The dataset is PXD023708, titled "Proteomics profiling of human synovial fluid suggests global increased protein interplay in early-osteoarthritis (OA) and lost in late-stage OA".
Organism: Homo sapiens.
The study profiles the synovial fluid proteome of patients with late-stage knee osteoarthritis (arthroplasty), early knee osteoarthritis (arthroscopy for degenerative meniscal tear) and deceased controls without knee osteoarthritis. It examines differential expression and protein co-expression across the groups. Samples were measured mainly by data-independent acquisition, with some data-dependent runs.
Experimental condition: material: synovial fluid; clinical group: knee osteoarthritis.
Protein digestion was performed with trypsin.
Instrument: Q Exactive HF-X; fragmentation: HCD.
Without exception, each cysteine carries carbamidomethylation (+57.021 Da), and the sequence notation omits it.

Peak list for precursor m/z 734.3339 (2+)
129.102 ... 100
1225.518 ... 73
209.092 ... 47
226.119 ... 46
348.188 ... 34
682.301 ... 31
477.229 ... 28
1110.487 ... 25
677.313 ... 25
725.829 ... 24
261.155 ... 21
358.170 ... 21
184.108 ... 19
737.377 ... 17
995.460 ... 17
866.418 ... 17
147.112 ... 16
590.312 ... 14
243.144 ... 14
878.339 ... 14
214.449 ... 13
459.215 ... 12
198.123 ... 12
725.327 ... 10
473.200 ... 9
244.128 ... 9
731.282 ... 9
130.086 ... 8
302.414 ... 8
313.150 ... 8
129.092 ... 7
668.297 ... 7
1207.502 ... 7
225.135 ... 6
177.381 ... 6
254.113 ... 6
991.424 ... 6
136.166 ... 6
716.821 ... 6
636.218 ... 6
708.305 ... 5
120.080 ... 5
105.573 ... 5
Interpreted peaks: F immonium (120.080), y(1)-H2O (129.102), y(1)-NH3 (130.086), y(1) (147.112), b(2)-H2O (225.135), b(2)-NH3 (226.119), b(2) (243.144), y(2)-NH3 (244.128), y(2) (261.155), y(3) (348.188), b(3) (358.170), y(4)-H2O (459.215), b(4) (473.200), y(4) (477.229), y(5) (590.312), y(11)-H2O 2+ (668.297), y(11) 2+ (677.313), precursor-H2O 2+ (725.327), precursor-NH3 2+ (725.829), b(6) (731.282), y(6) (737.377), y(7) (866.418), b(7) (878.339), b(8) (991.424), y(8) (995.460), y(9) (1110.487), b(10) (1207.502), y(10) (1225.518)
Suggested sequence: NKDDEEFIESNK [0.99]
Molecular formula: C61H94N16O26
Error: +0.5 ppm
Protein match: Ceruloplasmin (CP, P00450)
Termini: one end was not made by the enzyme
Residues whose order the peaks leave open: none